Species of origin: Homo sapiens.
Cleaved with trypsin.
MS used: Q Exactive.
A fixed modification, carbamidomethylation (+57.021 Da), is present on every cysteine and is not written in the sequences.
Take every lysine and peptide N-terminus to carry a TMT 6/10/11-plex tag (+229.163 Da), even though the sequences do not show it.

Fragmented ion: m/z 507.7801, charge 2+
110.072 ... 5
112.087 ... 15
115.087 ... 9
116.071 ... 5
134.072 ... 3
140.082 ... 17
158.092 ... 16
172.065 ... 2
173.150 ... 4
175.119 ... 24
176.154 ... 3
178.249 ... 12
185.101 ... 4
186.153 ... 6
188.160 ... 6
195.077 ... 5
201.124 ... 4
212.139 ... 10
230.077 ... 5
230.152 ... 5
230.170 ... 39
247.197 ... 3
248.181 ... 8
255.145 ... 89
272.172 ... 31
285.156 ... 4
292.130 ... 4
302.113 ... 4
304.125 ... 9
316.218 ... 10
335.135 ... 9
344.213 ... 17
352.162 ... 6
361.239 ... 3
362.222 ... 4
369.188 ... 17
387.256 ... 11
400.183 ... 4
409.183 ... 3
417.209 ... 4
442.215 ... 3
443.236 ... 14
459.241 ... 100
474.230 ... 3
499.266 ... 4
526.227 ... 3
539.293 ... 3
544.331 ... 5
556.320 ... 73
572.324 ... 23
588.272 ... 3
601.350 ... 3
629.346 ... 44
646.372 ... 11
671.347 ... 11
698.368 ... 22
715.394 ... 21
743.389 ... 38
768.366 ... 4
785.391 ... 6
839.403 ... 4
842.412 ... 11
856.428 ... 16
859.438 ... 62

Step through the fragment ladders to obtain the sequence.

The precursor at m/z 507.7801 with charge 2+ has a neutral mass of 1013.546 Da.

y series, C-terminal residue first, counted from water plus a proton (19.018):
y1 175.119: +156.101 = R
y2 272.172: +97.053 = P
y4 443.236: +171.064 = perhaps G + N (order unknown)
y5 556.320: +113.084 = L/I
y6 671.347: +115.027 = D
Going from the last y ion to the whole peptide (MH+): 343.21 = N with the terminal +229.16

b series from the N-terminal end, starting value H+ (1.007):
b1 344.213: +343.206 = N with the terminal +229.16
b2 459.241: +115.028 = D
b3 572.324: +113.083 = L/I
b4 629.346: +57.022 = G
b5 743.389: +114.043 = N
Last b ion to MH+ minus water: 253.15 = perhaps P + R (order unknown)

With a calculated mass of 1013.546 Da, NDLGNPR is the matched peptide. The ladders do not distinguish L from I.

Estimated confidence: 99%
Interpreted peaks: 459.241 b2; 255.145 y2-17; 556.320 y5; 629.346 b4; 230.170 tag ion; 743.389 b5; 272.172 y2; 175.119 y1; 572.324 b3; 715.394 a5; 344.213 b1; 369.188 y3-17; 158.092 y1-17; 112.087 immonium R-17; 443.236 y4; 671.347 y6; 316.218 a1; 544.331 a3; 499.266 p-17^2; 400.183 int. DLGN; 285.156 int. LGN; 601.350 a4; 539.293 y5-17; 442.215 b2-17